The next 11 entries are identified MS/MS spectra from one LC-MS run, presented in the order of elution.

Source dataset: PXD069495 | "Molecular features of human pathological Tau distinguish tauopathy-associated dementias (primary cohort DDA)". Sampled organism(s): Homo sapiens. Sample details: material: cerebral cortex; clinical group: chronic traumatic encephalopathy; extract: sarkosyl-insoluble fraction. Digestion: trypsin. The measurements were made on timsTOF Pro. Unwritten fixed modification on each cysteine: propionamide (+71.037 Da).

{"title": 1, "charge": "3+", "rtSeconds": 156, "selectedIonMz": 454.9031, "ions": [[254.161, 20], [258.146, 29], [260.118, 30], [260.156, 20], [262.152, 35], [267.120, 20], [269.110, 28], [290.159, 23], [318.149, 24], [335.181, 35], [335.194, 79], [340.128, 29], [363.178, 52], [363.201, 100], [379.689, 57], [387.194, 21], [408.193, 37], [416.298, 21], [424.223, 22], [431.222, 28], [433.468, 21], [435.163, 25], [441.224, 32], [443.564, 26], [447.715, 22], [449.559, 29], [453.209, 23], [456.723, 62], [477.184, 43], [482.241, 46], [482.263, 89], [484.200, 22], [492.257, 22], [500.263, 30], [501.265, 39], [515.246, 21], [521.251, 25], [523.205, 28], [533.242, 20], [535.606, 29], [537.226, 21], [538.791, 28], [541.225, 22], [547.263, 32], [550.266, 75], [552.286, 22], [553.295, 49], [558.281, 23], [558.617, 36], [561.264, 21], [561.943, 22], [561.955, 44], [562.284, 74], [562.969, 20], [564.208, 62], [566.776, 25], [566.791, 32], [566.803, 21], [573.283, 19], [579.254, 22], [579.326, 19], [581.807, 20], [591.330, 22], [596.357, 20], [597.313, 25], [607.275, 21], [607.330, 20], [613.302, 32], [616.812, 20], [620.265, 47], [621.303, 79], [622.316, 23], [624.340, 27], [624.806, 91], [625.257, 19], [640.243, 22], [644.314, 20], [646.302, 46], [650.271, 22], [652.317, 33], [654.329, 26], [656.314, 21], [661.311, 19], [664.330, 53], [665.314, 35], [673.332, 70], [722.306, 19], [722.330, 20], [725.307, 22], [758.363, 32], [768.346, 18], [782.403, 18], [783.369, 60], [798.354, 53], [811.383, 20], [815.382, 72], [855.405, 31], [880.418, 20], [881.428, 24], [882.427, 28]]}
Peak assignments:
335.194 → y3
441.224 → b8++
482.263 → y4
553.295 → y5
561.264 → y10++
624.340 → y6
664.330 → b5-H2O
665.314 → b5-NH3
722.330 → b6-NH3
855.405 → y8
881.428 → b8
Suggested sequence: LKHECGAAFTSK [fairly high, 90%]
Theoretical neutral mass: 1361.6762 Da | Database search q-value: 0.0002

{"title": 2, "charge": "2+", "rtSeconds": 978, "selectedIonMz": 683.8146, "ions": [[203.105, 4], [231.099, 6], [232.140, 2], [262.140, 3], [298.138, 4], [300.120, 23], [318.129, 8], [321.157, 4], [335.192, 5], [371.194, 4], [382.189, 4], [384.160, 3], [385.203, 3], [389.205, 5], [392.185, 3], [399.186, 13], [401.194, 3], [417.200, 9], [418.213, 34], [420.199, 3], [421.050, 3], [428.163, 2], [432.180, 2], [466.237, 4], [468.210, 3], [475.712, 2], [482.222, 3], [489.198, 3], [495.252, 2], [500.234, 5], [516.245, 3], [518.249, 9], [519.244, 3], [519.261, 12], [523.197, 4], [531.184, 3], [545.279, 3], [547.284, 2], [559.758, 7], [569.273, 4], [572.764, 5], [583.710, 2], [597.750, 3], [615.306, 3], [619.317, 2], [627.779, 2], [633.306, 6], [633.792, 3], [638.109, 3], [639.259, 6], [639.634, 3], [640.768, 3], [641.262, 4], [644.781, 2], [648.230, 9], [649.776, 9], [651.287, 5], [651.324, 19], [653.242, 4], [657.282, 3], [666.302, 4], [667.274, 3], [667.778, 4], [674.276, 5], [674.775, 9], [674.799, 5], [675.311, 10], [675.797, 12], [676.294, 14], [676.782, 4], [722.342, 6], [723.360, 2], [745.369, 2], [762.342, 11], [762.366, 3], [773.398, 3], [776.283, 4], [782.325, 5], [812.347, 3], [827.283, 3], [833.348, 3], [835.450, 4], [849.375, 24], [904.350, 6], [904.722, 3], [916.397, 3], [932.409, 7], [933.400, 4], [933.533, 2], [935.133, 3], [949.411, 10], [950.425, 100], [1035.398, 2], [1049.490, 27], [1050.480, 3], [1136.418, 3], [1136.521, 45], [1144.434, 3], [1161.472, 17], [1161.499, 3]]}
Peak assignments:
203.105 → a2
231.099 → b2
300.120 → b3-H2O
318.129 → b3
321.157 → y2
389.205 → a4
399.186 → b4-H2O
417.200 → b4
418.213 → y3
475.712 → y8++
500.234 → b5-H2O
516.245 → y9-H2O++
518.249 → b5
519.261 → y4
559.758 → y10-H2O++
633.306 → y5
674.799 → precursor-H2O++
675.311 → precursor-NH3++
762.342 → y6
849.375 → y7
932.409 → y8-H2O
933.400 → y8-NH3
949.411 → b9
950.425 → y8
1049.490 → y9
1136.521 → y10
Suggested sequence: TESVTSENTPCK [high, 99%]
Theoretical neutral mass: 1365.6082 Da | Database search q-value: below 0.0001 | Organism: Homo sapiens

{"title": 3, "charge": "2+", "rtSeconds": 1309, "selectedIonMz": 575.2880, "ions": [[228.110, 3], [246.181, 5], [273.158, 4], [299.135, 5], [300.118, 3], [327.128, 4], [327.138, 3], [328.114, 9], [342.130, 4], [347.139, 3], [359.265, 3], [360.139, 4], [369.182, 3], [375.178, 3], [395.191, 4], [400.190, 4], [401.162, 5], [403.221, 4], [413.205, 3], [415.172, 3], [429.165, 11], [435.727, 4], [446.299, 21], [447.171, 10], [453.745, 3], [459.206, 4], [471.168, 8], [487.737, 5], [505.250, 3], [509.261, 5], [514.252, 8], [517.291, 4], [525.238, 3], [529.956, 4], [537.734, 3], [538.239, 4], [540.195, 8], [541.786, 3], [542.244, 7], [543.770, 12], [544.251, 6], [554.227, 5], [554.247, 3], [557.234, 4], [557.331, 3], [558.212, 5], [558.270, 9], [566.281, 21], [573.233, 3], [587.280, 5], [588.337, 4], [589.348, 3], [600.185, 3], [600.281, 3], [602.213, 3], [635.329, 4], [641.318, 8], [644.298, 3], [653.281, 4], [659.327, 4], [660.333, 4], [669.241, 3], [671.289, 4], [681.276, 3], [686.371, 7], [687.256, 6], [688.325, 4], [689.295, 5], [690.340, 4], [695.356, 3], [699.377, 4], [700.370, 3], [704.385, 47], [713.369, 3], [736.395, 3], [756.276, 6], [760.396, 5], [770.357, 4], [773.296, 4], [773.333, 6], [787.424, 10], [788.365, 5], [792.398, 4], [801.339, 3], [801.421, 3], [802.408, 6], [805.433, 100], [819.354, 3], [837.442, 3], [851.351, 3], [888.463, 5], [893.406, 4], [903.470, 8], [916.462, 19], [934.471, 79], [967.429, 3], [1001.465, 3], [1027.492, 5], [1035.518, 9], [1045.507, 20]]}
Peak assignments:
246.181 → y2
327.128 → b3-H2O
328.114 → b3-NH3
342.130 → internal-ETE-H2O
359.265 → y3
360.139 → internal-ETE
403.221 → y7++
429.165 → b4-NH3
446.299 → y4
447.171 → internal-TEES
459.206 → internal-EESL
509.261 → y9-H2O++
557.331 → y5-H2O
558.212 → b5-NH3
566.281 → precursor-H2O++
686.371 → y6-H2O
687.256 → b6-NH3
704.385 → y6
773.296 → b7-H2O
787.424 → y7-H2O
805.433 → y7
916.462 → y8-H2O
934.471 → y8
1035.518 → y9
Suggested sequence: NTETEESLVK [high, 99%]
Theoretical neutral mass: 1148.5561 Da | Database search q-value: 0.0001 | Organism: Homo sapiens

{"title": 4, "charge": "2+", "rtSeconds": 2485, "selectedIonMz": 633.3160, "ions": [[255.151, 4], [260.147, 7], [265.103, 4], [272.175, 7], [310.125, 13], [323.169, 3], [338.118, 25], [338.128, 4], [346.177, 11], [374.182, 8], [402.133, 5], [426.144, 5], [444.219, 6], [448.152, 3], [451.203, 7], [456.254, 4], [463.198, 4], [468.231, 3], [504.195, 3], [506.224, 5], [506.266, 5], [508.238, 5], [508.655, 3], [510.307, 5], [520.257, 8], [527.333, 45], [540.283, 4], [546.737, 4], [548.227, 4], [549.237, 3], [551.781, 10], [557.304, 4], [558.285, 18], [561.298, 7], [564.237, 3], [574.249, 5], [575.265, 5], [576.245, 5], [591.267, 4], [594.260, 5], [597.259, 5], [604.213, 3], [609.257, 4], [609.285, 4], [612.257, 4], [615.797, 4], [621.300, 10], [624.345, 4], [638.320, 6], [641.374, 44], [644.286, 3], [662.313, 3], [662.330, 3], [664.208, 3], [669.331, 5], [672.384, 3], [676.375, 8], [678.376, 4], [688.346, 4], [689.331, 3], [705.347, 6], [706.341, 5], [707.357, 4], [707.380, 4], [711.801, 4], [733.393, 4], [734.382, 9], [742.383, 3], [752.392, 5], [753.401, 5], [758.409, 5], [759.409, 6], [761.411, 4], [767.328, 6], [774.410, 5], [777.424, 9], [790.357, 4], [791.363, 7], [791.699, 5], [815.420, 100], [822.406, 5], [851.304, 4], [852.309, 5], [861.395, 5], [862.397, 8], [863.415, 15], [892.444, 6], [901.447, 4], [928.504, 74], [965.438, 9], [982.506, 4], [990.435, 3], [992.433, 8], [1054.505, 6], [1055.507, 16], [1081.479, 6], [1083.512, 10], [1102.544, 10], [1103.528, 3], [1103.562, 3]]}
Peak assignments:
310.125 → a2
338.118 → b2
451.203 → b3
510.307 → y5-NH3
527.333 → y5
551.781 → y9++
624.345 → y6-NH3
641.374 → y6
815.420 → y7
928.504 → y8
992.433 → b8
1102.544 → y9
Suggested sequence: YCICNPGVVR [high, 99%]
Theoretical neutral mass: 1264.6056 Da | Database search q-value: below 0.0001 | Organism: Homo sapiens

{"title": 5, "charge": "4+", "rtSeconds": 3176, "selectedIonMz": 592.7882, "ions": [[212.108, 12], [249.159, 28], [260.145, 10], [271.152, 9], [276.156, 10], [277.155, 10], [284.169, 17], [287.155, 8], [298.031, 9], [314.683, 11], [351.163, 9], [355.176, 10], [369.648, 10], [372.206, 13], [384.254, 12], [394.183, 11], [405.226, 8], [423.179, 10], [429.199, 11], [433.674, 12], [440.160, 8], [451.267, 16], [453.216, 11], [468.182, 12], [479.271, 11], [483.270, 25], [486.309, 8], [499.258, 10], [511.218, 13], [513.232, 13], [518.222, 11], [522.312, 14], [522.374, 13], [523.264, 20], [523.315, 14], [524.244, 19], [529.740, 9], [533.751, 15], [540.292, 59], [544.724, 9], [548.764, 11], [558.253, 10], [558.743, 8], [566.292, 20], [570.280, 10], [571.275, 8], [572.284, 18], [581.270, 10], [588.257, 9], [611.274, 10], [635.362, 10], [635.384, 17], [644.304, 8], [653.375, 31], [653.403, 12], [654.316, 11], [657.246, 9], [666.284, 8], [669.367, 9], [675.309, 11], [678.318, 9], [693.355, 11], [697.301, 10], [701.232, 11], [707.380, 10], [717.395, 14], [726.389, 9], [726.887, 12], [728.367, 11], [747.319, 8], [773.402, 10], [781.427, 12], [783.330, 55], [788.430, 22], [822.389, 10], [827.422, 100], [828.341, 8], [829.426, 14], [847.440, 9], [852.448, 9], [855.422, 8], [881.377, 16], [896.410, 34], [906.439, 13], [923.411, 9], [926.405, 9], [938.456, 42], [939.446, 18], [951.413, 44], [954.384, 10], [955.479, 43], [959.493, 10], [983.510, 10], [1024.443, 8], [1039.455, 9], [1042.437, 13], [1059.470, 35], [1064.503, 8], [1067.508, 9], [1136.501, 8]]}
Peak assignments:
249.159 → a2
277.155 → b2
284.169 → y2
355.176 → internal-PAW
394.183 → internal-GAQH
483.270 → y4
523.264 → y5-NH3
540.292 → y5
571.275 → y9++
653.375 → y6
827.422 → y7
938.456 → y8-NH3
955.479 → y8
1059.470 → b10
Suggested sequence: YLSDLHASGDPAWQCIGAQHK [fairly high, 90%]
Theoretical neutral mass: 2367.1066 Da | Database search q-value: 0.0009 | Organism: Homo sapiens

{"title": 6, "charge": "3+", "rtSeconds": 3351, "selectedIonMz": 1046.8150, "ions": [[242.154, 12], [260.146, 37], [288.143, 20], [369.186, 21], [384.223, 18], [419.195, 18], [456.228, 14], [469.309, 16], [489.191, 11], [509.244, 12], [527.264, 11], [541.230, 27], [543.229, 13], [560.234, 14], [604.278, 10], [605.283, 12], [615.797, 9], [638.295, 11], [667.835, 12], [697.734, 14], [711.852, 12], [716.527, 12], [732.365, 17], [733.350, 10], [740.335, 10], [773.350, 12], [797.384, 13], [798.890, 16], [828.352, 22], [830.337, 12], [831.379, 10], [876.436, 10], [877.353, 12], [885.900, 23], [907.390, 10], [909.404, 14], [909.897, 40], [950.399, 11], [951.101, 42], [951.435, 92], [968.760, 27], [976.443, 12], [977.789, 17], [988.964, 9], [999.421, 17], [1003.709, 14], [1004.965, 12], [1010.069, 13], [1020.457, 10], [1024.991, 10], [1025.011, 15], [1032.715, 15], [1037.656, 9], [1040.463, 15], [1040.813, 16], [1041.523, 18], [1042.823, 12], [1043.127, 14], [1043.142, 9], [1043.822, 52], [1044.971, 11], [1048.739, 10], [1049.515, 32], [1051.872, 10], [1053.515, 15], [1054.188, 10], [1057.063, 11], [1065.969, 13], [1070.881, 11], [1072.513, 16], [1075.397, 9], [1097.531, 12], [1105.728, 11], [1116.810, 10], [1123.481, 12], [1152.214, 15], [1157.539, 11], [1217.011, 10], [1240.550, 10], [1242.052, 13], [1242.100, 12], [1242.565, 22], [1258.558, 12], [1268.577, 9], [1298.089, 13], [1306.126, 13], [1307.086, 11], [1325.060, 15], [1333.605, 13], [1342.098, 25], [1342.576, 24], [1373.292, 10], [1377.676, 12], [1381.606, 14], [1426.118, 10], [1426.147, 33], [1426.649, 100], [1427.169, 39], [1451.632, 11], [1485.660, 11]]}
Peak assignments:
260.146 → a2
288.143 → b2
419.195 → y3
456.228 → b4
527.264 → b5
604.278 → y5
638.295 → b6-H2O
773.350 → b15++
828.352 → b8
907.390 → b9-H2O
951.101 → y29+++
951.435 → y29+++ iso1
976.443 → b19++
1040.813 → precursor-H2O+++
1044.971 → b21-NH3++
1123.481 → b23-H2O++
1242.052 → y25++
1298.089 → y26-NH3++
1333.605 → y27-NH3++
1342.098 → y27++
1426.147 → y29++
1426.649 → y29++ iso1
Suggested sequence: CLPAAEGDPQGQGLHDGSFGPASGTLGQEDR [fairly high, 90%]
Theoretical neutral mass: 3137.4109 Da | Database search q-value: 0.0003 | Organism: Homo sapiens

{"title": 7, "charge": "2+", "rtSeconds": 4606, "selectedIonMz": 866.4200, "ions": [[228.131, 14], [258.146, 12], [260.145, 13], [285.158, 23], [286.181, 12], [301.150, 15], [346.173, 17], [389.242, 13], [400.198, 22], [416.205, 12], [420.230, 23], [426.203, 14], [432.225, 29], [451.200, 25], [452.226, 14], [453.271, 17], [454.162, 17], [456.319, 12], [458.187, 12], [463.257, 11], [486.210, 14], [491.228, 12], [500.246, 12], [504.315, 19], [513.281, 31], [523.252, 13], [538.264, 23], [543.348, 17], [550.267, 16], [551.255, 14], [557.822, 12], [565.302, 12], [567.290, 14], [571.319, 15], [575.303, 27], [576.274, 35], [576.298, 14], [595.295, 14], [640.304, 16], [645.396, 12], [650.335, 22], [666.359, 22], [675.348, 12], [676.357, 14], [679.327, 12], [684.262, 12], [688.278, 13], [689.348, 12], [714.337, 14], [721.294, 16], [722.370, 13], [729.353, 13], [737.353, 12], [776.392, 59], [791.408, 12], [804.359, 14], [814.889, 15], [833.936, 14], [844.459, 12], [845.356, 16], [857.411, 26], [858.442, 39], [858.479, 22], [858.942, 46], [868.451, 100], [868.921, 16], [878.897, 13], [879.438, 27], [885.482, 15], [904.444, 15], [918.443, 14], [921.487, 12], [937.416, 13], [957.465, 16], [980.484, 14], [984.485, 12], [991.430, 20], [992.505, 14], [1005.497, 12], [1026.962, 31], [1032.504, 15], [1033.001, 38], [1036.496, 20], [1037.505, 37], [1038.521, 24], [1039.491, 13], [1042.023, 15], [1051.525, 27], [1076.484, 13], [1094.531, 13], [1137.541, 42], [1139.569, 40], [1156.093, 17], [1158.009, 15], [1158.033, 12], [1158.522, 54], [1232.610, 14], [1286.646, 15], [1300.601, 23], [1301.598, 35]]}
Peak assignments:
228.131 → b2
258.146 → y2-H2O
285.158 → b3
389.242 → y3
432.225 → b4
452.226 → y8-H2O++
567.290 → a5
575.303 → y5
595.295 → b5
722.370 → y6
776.392 → y7-NH3
857.411 → precursor-H2O++
904.444 → y8-NH3
1036.496 → y9
1137.541 → y10
1300.601 → y11
1301.598 → y11 iso1
Suggested sequence: NLGFYTDQAFGELEK [high, 99%]
Theoretical neutral mass: 1730.8152 Da | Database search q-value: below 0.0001 | Organism: Homo sapiens

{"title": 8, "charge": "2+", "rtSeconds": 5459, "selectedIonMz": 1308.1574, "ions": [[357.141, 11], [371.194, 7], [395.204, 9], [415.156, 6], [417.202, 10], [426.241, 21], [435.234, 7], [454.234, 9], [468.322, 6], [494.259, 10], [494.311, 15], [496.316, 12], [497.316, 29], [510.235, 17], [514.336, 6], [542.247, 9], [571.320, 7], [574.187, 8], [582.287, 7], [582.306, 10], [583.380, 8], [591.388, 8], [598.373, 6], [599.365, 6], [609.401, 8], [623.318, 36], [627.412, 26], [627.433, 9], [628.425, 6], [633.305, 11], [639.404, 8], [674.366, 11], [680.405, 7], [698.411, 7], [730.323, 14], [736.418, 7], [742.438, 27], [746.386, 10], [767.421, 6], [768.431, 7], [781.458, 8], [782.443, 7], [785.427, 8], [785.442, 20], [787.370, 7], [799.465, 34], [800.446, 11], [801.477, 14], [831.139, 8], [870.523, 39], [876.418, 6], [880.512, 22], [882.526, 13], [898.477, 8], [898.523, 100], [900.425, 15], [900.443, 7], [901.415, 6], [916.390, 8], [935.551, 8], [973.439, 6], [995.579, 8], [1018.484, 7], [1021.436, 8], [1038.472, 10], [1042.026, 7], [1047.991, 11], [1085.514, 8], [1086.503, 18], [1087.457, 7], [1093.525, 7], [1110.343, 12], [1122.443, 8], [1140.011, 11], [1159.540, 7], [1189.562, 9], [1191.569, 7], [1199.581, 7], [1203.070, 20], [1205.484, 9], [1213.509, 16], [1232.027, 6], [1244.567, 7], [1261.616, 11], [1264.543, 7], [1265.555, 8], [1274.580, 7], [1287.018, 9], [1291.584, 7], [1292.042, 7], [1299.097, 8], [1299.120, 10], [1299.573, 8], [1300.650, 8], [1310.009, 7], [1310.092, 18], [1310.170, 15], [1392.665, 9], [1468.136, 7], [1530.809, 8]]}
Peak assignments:
357.141 → internal-PGSD
395.204 → y3
417.202 → internal-TSID
496.316 → b5-H2O
510.235 → y4
609.401 → b6-H2O
623.318 → y5
627.412 → b6
730.323 → y12-NH3++
742.438 → b7
781.458 → b8-H2O
799.465 → b8
880.512 → b9-H2O
898.523 → b9
900.425 → y7
995.579 → b10
1085.514 → y9
1086.503 → y20-NH3++
1530.809 → b15
Suggested sequence: VILTSIDGVPGSDYINANYIDGYR [fairly high, 90%]
Theoretical neutral mass: 2614.2915 Da | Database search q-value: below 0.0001 | Organism: Homo sapiens

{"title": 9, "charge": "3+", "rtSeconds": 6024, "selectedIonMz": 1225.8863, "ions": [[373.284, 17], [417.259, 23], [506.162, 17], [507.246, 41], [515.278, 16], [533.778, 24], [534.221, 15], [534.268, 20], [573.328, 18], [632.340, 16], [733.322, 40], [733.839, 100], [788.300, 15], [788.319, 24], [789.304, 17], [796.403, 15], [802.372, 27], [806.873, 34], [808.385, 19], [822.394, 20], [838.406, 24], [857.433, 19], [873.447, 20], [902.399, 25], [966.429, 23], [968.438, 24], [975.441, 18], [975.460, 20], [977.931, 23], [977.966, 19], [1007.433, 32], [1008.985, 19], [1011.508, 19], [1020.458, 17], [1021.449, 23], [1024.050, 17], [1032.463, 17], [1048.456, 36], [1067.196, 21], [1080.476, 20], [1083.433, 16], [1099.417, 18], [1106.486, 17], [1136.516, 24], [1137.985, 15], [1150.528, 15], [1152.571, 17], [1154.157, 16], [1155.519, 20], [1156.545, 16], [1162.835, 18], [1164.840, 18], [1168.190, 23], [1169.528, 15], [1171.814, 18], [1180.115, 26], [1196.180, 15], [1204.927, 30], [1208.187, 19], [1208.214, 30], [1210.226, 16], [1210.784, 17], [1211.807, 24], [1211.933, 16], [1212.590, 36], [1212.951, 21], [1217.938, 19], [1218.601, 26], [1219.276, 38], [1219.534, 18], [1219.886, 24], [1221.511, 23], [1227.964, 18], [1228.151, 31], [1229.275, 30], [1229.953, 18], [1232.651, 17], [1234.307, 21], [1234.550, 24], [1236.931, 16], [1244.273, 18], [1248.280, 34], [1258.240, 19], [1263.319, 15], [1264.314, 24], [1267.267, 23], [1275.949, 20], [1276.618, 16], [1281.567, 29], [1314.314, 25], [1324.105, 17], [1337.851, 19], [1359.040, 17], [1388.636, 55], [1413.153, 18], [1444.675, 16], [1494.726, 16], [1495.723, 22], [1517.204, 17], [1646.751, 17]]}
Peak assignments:
507.246 → y5
733.322 → y13++
788.300 → b8
806.873 → y14++
977.931 → y17++
1020.458 → a10
1021.449 → y9
1048.456 → b10
1136.516 → y20++
1219.886 → precursor-H2O+++
1281.567 → y11
1444.675 → y25++
1646.751 → b15-H2O
Suggested sequence: GSGDDQEVLFDQILM(ox)GQVDFPSPYWDNVSDSAK [fairly high, 90%]
Theoretical neutral mass: 3674.6359 Da | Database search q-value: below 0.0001 | Organism: Homo sapiens

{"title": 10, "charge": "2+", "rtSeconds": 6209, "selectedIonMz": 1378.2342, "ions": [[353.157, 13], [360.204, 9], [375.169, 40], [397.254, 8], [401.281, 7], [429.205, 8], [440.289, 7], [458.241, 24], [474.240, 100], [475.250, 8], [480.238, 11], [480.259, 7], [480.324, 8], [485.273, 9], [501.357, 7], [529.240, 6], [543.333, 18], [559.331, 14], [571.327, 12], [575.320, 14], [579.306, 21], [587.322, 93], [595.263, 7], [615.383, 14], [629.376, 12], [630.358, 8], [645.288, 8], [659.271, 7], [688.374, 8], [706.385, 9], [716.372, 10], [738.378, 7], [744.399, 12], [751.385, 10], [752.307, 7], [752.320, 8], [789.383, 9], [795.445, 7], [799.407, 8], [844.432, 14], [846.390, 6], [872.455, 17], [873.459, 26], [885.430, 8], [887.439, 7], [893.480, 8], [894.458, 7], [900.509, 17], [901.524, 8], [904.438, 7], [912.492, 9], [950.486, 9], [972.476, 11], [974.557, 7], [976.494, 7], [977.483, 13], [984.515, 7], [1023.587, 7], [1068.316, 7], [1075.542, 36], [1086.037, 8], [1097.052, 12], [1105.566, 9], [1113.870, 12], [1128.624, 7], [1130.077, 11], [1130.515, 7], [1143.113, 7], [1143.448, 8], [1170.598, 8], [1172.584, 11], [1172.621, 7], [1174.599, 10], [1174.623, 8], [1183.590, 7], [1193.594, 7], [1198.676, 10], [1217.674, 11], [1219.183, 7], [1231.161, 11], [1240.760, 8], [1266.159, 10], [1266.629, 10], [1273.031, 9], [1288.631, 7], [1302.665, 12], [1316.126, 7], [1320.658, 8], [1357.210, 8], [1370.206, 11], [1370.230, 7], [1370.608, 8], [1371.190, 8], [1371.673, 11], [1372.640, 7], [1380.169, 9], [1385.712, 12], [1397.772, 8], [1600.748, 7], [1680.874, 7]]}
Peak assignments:
401.281 → y3
480.324 → b5-H2O
615.383 → y5
629.376 → b6
744.399 → b7
872.455 → b8
900.509 → y8
1198.676 → y11
1397.772 → y13
Suggested sequence: IALSLMDQPELFQAANLGDLDVLLR [fairly high, 90%]
Theoretical neutral mass: 2754.4626 Da | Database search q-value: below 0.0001 | Organism: Homo sapiens

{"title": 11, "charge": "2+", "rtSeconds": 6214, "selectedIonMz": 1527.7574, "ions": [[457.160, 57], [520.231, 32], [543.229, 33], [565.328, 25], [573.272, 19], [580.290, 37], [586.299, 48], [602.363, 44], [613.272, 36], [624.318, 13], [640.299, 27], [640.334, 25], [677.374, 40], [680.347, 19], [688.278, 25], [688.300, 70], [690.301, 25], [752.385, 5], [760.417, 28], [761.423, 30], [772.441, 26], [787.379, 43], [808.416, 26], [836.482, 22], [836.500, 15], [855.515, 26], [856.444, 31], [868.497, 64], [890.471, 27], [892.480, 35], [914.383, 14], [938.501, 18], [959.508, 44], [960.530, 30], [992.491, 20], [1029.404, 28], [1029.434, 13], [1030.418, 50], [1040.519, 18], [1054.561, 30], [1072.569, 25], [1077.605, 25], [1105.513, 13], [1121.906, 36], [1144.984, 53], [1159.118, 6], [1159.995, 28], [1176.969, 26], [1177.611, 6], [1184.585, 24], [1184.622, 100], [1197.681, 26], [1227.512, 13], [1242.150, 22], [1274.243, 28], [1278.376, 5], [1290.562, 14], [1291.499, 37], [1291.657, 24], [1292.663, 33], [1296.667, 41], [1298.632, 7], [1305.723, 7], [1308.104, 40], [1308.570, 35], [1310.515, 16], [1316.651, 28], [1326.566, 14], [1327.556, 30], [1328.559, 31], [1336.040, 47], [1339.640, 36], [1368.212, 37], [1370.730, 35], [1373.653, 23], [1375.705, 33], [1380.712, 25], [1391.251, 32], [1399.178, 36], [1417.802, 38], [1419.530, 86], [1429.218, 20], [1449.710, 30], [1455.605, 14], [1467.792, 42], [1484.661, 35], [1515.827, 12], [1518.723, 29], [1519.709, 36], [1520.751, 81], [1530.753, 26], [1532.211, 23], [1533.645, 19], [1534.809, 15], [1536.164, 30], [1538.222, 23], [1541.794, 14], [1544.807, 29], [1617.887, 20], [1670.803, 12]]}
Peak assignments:
573.272 → b5
688.300 → b6
760.417 → y8
808.416 → y17++
856.444 → y18-NH3++
914.383 → b8
959.508 → y11
1029.404 → b9
1227.512 → b11
1308.570 → b12-H2O
1326.566 → b12
1375.705 → y27-NH3++
1518.723 → precursor-H2O++
1544.807 → y16
Suggested sequence: GTEWVDPEDPTVIAETELLGAAASIEAAAK [fairly high, 90%]
Theoretical neutral mass: 3053.5081 Da | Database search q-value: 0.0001 | Organism: Homo sapiens